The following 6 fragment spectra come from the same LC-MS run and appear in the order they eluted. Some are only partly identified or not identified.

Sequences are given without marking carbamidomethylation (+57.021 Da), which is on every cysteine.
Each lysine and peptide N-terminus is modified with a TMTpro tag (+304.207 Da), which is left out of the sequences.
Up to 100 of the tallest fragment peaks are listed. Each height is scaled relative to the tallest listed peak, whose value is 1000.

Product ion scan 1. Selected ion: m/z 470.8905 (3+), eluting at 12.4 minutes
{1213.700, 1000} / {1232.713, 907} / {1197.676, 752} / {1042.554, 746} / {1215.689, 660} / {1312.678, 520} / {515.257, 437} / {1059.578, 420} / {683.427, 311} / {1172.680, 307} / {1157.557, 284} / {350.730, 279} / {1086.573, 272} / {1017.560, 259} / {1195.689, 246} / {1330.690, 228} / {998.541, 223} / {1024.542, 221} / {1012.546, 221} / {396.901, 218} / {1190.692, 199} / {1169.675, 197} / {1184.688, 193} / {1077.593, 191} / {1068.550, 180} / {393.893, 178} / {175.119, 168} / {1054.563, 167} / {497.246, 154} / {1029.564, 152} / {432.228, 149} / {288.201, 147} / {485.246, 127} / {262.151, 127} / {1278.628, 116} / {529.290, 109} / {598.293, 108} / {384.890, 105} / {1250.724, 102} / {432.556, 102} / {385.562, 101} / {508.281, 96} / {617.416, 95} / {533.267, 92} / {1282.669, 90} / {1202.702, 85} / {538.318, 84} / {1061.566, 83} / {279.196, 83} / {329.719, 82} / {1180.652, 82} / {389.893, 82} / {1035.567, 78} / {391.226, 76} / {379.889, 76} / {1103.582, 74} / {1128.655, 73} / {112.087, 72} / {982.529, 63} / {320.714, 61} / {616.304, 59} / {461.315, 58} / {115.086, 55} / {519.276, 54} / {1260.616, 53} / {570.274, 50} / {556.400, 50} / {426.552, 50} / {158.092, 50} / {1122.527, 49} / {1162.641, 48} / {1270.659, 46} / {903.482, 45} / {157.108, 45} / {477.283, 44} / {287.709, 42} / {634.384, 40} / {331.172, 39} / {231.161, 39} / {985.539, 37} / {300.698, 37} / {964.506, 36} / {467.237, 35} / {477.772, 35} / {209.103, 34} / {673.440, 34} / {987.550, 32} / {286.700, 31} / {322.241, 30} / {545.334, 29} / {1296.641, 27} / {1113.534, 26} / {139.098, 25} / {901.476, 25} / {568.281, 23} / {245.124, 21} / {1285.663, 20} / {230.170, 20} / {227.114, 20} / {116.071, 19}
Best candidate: RRT[Phospho]PSS[Phospho]SR
Confidence in the match: toss-up
Not ruled out: RRT[Phospho]PS[Phospho]SSR (long shot)
Peak identities (first sequence): 112.087 = R-NH3 immonium | 157.108 = y1-H2O | 158.092 = y1-NH3 | 175.119 = y1 | 231.161 = b1^2 | 245.124 = y2-NH3 | 262.151 = y2 | 300.698 = b2-NH3^2 | 331.172 = y3-H3PO4 | 350.730 = b3-H3PO4^2 | 461.315 = b1 | 515.257 = y5-H3PO4 | 617.416 = b2 | 964.506 = b5-H2O

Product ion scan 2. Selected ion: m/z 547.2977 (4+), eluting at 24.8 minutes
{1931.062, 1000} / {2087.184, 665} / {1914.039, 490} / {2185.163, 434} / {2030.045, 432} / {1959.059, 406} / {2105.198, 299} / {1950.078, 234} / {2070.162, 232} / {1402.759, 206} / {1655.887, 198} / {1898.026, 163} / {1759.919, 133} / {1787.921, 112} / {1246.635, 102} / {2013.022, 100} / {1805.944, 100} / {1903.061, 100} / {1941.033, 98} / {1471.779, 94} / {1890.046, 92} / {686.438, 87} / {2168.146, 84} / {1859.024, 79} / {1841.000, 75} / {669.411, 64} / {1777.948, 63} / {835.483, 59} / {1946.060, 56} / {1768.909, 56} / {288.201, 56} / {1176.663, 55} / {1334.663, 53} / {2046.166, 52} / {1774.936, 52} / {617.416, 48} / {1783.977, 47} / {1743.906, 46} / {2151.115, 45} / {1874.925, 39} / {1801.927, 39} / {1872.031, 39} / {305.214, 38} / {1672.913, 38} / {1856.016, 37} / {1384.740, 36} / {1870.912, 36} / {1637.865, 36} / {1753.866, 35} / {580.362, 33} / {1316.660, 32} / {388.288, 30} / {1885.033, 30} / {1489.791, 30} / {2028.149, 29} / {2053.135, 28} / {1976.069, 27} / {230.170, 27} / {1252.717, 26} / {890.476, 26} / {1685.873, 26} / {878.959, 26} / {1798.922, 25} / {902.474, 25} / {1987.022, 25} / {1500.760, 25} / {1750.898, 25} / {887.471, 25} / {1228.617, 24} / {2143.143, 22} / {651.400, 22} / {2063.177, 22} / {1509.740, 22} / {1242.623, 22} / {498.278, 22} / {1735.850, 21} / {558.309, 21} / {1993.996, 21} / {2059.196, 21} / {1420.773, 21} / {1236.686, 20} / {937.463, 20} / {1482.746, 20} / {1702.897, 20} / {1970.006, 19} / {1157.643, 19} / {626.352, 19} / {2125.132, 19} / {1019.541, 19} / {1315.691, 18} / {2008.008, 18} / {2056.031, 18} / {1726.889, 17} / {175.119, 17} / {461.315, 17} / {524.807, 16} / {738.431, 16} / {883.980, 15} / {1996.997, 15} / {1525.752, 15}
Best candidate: RRS[Phospho]PEQGRPSAEK
Confidence in the match: very likely
Not ruled out: n/a
Peak identities: 305.214 = tag ion | 461.315 = b1 | 524.807 = y7^2 | 580.362 = y2 | 617.416 = b2 | 651.400 = y3 | 686.438 = b3-H3PO4 | 738.431 = y4 | 835.483 = y5 | 1176.663 = y8 | 1334.663 = b8-NH3 | 1384.740 = y10-H2O | 1402.759 = y10 | 1471.779 = y11-H3PO4 | 1637.865 = b12-H3PO4 | 1735.850 = b12

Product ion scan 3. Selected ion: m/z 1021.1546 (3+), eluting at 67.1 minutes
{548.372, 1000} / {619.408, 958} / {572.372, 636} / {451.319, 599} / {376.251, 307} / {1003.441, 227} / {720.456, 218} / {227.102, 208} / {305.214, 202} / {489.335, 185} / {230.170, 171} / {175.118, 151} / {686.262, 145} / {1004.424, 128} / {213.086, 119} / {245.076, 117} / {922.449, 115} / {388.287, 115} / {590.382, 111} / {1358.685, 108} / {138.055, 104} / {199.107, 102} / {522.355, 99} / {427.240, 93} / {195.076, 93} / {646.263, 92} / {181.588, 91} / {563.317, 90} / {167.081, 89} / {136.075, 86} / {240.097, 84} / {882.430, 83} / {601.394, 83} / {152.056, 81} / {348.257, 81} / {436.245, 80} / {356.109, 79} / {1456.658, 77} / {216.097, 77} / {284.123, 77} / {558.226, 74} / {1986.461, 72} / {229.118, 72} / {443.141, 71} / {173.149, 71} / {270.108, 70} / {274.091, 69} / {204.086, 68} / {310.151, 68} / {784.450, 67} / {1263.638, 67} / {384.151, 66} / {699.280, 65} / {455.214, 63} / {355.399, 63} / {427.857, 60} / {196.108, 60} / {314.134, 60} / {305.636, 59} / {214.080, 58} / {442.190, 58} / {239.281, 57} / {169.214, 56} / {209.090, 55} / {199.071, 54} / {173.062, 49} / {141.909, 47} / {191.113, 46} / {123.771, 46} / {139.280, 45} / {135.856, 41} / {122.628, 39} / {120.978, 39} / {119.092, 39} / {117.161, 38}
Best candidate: ALT[Phospho]PDSASSGANPESQEDAETPAK
Confidence in the match: very likely
Not ruled out: n/a
Peak identities: 216.097 = int SGA | 305.214 = tag ion | 314.134 = int PES | 348.257 = a1 | 376.251 = b1 | 442.190 = int PESQ | 451.319 = y1 | 489.335 = b2 | 522.355 = y2 | 572.372 = b3-H3PO4 | 601.394 = y3-H2O | 619.408 = y3 | 686.262 = int PESQED | 720.456 = y4 | 784.450 = b5-H3PO4 | 882.430 = b5 | 1358.685 = b12-H3PO4 | 1456.658 = b12

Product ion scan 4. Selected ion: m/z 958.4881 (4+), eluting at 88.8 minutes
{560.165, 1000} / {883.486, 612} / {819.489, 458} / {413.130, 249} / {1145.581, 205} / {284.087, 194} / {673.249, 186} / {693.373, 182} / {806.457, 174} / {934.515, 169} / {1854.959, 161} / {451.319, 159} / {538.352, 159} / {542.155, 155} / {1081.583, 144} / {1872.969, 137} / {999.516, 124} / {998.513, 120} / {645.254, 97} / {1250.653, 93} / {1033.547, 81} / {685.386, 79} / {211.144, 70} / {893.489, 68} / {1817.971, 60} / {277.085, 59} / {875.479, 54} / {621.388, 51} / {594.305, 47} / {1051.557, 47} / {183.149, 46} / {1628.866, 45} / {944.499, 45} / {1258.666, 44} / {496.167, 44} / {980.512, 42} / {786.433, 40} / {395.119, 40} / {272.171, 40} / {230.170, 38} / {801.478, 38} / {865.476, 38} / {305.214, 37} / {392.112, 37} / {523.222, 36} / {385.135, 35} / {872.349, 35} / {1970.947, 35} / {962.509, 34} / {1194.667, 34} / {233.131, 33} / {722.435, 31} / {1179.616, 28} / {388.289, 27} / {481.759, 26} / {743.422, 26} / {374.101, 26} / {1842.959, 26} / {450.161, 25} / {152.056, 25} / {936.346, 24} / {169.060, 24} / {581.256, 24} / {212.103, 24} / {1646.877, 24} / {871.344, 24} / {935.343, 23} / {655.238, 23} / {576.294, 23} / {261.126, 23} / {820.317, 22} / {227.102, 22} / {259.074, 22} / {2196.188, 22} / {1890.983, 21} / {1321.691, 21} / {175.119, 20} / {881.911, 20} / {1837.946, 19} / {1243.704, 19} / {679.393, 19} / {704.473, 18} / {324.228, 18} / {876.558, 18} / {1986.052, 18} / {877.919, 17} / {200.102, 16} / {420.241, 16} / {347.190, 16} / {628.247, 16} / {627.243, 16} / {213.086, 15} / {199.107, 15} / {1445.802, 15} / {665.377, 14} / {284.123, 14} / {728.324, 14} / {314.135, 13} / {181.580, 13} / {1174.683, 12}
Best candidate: DSSVLSSAQAASEPLLPEGSGPSSS[Phospho]QTATKPR
Confidence in the match: toss-up
Not ruled out: DSSVLSSAQAASEPLLPEGSGPSSSQT[Phospho]ATKPR (long shot); DSSVLSSAQAASEPLLPEGSGPSS[Phospho]SQTATKPR (long shot); DSSVLSSAQAASEPLLPEGSGPS[Phospho]SSQTATKPR (long shot)
Peak identities (first sequence): 175.119 = y1 | 272.171 = y2 | 305.214 = tag ion | 420.241 = b1 | 576.294 = b3-H2O | 594.305 = b3 | 665.377 = a4 | 693.373 = b4 | 704.473 = y3 | 806.457 = b5 | 875.479 = b6-H2O | 876.558 = y5 | 893.489 = b6 | 962.509 = b7-H2O | 980.512 = b7 | 1033.547 = b8-H2O | 1051.557 = b8 | 1174.683 = y8-H3PO4 | 1179.616 = b9 | 1250.653 = b10 | 1321.691 = b11 | 1445.802 = y11-H3PO4 | 1646.877 = y14-H3PO4 | 1842.959 = b16-H2O | 1872.969 = y16-H3PO4 | 1970.947 = y16 | 1986.052 = y17-H3PO4 | 2196.188 = y19-H3PO4

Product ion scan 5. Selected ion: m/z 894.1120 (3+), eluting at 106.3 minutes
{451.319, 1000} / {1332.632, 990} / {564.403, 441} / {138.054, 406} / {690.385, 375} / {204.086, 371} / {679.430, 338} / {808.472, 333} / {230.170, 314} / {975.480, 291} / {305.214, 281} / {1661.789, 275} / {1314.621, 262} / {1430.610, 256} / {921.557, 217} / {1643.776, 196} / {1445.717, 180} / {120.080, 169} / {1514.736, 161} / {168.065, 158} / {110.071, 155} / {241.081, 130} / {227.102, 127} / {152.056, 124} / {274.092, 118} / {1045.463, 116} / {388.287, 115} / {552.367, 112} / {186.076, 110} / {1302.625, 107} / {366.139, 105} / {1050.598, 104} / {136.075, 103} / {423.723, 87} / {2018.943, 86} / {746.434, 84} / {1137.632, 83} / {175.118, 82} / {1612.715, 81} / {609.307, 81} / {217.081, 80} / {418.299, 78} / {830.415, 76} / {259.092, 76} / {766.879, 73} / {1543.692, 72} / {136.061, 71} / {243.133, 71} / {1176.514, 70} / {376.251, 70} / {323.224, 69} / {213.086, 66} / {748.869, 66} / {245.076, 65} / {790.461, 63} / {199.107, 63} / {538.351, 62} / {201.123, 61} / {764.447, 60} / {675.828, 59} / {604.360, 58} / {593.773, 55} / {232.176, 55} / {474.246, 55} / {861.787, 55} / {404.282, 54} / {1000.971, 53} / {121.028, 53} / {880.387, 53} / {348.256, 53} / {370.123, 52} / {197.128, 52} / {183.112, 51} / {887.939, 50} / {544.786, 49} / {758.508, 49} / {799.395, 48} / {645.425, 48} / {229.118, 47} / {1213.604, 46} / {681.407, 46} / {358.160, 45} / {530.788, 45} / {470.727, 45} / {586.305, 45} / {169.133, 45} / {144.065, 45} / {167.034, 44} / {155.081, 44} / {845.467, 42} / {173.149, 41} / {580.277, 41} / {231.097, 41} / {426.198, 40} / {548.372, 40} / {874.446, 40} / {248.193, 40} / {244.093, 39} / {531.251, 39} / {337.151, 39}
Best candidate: RNDSS[Phospho]ELEDLSELEDLK
Confidence in the match: very likely
Not ruled out: RNDS[Phospho]SELEDLSELEDLK (long shot)
Peak identities (first sequence): 183.112 = int LS-H2O | 201.123 = int LS | 217.081 = int SE | 229.118 = int DL | 243.133 = int EL | 245.076 = int ED | 305.214 = tag ion | 358.160 = int LED | 423.723 = b5-H3PO4^2 | 451.319 = y1 | 544.786 = b7-H3PO4^2 | 564.403 = y2 | 593.773 = b7^2 | 609.307 = b8-H3PO4^2 | 679.430 = y3 | 690.385 = b3 | 766.879 = b11-H3PO4^2 | 790.461 = y4-H2O | 808.472 = y4 | 880.387 = b12^2 | 887.939 = b13-H3PO4^2 | 921.557 = y5 | 975.480 = b6-H3PO4 | 1050.598 = y6 | 1137.632 = y7 | 1332.632 = b9-H3PO4 | 1430.610 = b9 | 1445.717 = b10-H3PO4 | 1543.692 = b10 | 1612.715 = b11-H2O | 1661.789 = b12-H3PO4 | 2018.943 = b15-H3PO4

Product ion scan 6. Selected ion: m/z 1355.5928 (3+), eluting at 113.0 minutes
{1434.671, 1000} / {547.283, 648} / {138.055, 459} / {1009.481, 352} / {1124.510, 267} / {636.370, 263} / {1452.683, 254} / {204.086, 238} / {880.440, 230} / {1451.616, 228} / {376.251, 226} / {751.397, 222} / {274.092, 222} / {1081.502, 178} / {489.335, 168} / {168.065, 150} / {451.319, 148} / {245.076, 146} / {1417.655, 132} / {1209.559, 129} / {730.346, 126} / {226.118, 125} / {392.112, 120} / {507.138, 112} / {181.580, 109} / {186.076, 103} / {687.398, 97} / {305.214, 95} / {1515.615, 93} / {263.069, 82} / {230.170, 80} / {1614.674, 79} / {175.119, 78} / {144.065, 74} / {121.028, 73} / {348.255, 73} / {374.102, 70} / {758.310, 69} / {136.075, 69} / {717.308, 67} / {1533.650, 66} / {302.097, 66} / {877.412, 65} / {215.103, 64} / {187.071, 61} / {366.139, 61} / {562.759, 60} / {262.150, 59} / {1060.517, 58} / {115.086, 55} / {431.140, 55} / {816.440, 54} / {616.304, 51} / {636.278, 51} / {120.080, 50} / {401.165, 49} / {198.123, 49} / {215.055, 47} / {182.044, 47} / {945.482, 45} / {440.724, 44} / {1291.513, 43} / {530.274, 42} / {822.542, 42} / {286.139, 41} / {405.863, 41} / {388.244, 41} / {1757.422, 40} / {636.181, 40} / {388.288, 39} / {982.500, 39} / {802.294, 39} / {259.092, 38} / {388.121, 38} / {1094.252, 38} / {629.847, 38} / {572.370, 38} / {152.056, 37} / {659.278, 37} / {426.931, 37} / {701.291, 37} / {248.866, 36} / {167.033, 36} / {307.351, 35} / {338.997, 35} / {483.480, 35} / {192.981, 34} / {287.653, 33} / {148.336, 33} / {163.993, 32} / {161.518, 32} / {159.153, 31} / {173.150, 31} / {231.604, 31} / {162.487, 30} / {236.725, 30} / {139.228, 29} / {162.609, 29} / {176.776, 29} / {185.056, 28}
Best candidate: ALM[Oxidation]DEEDM[Oxidation]EDVVDADEYLIPQQGFFNS[Phospho]PSTSR
Confidence in the match: near certain
Not ruled out: n/a
Peak identities: 120.080 = F immonium | 136.075 = Y immonium | 175.119 = y1 | 187.071 = int DA | 198.123 = int PQ-CO | 215.103 = int DV | 226.118 = int PQ | 245.076 = int DE | 259.092 = int EE | 262.150 = y2 | 263.069 = int M[Oxidation]D | 286.139 = int VDA | 302.097 = int DAD | 305.214 = tag ion | 348.255 = a1 | 374.102 = int M[Oxidation]DE-H2O | 376.251 = b1 | 392.112 = int M[Oxidation]DE | 401.165 = int VDAD | 431.140 = int DADE | 489.335 = b2 | 507.138 = int DM[Oxidation]ED | 547.283 = y5 | 572.370 = b3-CH4SO | 616.304 = y6-H3PO4 | 636.370 = b3 | 687.398 = b4-CH4SO | 730.346 = y7-H3PO4 | 751.397 = b4 | 758.310 = y13-NH3^2 | 816.440 = b5-CH4SO | 877.412 = y8-H3PO4 | 880.440 = b5 | 945.482 = b6-CH4SO | 1009.481 = b6 | 1060.517 = b7-CH4SO | 1081.502 = y10-H3PO4 | 1124.510 = b7 | 1209.559 = y11-H3PO4 | 1434.671 = y13-H3PO4 | 1451.616 = b10-CH4SO | 1515.615 = b10 | 1614.674 = b11

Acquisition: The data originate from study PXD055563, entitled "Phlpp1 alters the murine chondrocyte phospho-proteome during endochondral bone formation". The sample was obtained from Mus musculus. Recorded for this sample: material: chondrocytes; extract: phosphopeptide enriched (Fe-NTA); fraction: 08. Proteolysis was carried out with trypsin. Recorded on Orbitrap Fusion Lumos.